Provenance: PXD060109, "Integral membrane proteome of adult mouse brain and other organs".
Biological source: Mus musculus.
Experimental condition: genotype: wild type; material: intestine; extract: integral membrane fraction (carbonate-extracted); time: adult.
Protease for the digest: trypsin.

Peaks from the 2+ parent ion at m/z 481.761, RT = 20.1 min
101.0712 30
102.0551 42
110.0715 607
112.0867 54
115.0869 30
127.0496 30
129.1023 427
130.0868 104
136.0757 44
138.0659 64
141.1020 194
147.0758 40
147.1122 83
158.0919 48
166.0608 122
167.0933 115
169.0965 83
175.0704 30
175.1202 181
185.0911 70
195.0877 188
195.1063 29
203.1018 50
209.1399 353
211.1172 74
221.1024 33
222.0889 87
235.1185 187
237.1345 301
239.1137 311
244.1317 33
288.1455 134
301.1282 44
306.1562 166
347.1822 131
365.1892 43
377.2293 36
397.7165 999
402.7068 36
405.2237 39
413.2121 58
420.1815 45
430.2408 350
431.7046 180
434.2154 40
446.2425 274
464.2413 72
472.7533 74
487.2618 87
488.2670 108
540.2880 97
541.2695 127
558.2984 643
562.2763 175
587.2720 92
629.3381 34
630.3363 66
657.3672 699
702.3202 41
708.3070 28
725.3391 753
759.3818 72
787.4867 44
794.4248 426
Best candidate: APHVQPSAR (confidence 0.99)
Molecular formula: C41H67N15O12
Explained intensity: 61%
Protein: Family with sequence similarity 8, member A1 (Fam8a1, Q3URQ4)
Organism: Mus musculus
Neutral mass: 961.507 Da
Residues whose order the peaks leave open: S7-A8
Peak identities: 397.7165 (y7++), 657.3672 (y6), 558.2984 (y5), 110.0715 (imm H), 794.4248 (y7), 209.1399 (HV-CO internal), 430.2408 (y4), 237.1345 (HV internal), 446.2425 (y8++), 141.1020 (a2), 235.1185 (PH internal), 175.1202 (y1), 306.1562 (b3), 288.1455 (b3-H2O), 541.2695 (y5-NH3), 540.2880 (y5-H2O), 169.0965 (b2), 472.7533 (prec-H2O++), 185.0911 (PS internal), 630.3363 (b6), 413.2121 (y4-NH3), 112.0867 (imm R-NH3), 158.0919 (y1-NH3), 405.2237 (b4), 377.2293 (a4), 101.0712 (imm Q)